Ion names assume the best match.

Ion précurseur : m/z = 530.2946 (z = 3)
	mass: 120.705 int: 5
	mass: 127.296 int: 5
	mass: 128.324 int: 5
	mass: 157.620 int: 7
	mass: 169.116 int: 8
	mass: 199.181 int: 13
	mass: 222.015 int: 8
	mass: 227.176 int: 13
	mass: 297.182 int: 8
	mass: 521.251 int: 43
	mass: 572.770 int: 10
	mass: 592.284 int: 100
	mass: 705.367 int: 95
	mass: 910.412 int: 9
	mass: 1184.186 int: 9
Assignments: 521.251 y(3) +QW[Dioxidation]R; 592.284 y(4) +A; 705.367 y(5) +L; 227.176 b(2) +IL; 199.181 a(2)
Best hit: ILLVSSDGVLAQW[Dioxidation]R (confidence 40%); alternatively other (confidence 60%)

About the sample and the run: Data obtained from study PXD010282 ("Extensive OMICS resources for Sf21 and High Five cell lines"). Species in the dataset: Spodoptera frugiperda and Trichoplusia ni. The sample: strain: High Five; material: cells; extract: tryptic peptides, high pH reversed-phase prefractionated; method: MaxQuant Andromeda peak list, HCD FTMS. The protease here was trypsin. Peaks come from MaxQuant's processed lists, in which most multiply charged fragments are given as 1+.